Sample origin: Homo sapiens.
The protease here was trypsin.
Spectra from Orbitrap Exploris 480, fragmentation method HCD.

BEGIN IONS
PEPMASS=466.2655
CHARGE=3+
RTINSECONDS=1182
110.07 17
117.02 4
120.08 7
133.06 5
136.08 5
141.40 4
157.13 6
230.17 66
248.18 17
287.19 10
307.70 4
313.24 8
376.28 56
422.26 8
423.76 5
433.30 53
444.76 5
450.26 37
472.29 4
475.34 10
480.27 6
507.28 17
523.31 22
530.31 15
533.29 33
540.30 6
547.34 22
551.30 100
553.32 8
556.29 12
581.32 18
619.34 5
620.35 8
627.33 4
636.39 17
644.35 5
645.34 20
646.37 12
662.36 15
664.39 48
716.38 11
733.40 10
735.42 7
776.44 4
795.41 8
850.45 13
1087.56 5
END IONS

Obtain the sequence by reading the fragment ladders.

The precursor at m/z 466.2655, charge 3+, has a neutral mass of 1395.775 Da.

y ions read from the C-terminal end; the starting point is water plus a proton (19.018):
y1 376.28: +357.26 = K(+229.16)
y2 433.30: +57.02 = G
y3 547.34: +114.04 = N
y4 662.36: +115.02 = D
y5 733.40: +71.04 = A
Step from the final y ion to the whole peptide (MH+): 663.38 = a stretch that the mass alone does not identify

b series | from N-terminus | start H+ (1.007):
b1 287.19: +286.18 = G with the terminal +229.16
b2 450.26: +163.07 = Y
b3 551.30: +101.04 = T
b4 664.39: +113.09 = L/I
b5 735.42: +71.03 = A
b6 850.45: +115.03 = D
Taking water and the last b ion from MH+ leaves 528.32 = a stretch that the mass alone does not identify

The assignment is (tmt)-GYTLADNGK(tmt), and calculation gives its mass as 1395.776 Da. The mass differences alone cannot distinguish L from I.

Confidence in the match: 0.99
Identified fragments: imm. Y = 136.08 | tag ion = 230.17 | b_1 = 287.19 | y_1 = 376.28 | a_2 = 422.26 | y_6++ = 423.76 | y_2 = 433.30 | b_2 = 450.26 | a_3 = 523.31 | y_3-NH3 = 530.31 | b_3-H2O = 533.29 | y_3 = 547.34 | b_3 = 551.30 | a_4 = 636.39 | y_4-H2O = 644.35 | y_4-NH3 = 645.34 | b_4-H2O = 646.37 | y_4 = 662.36 | b_4 = 664.39 | y_5-NH3 = 716.38 | y_5 = 733.40 | b_5 = 735.42 | b_6 = 850.45